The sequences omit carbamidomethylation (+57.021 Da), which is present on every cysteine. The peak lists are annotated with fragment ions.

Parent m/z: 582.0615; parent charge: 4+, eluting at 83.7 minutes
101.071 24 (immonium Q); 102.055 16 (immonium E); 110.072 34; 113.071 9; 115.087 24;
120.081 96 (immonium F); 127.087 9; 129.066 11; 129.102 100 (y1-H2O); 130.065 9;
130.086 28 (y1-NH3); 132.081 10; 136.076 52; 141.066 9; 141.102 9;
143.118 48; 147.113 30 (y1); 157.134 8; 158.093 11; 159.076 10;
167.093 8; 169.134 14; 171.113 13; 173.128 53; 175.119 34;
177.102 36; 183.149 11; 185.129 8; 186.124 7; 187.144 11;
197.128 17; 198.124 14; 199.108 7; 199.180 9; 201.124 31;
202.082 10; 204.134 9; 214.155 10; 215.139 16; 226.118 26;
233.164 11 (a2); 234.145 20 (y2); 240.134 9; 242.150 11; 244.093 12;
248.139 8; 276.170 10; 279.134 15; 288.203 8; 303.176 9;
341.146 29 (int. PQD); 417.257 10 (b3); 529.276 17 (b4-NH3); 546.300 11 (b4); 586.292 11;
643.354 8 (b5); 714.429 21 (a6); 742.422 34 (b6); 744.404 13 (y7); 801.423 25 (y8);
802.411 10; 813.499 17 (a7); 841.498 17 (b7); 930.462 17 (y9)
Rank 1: FLREPVVTPQDLEGPGRAESK (99%)
Mass error: +1.9 ppm
Species: Homo sapiens
Observed mass: 2324.217 Da

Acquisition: Origin (species): Homo sapiens. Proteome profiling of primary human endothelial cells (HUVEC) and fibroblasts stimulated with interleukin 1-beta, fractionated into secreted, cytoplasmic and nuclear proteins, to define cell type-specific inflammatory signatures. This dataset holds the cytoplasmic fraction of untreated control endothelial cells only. Recorded for this sample: strain: HUVEC (primary human umbilical vein endothelial cells); material: endothelial cells; extract: cytoplasmic protein fraction; treatment: untreated control; method: Q Exactive, data-dependent acquisition, label-free. For digestion, trypsin was used. Peptides were fragmented with HCD.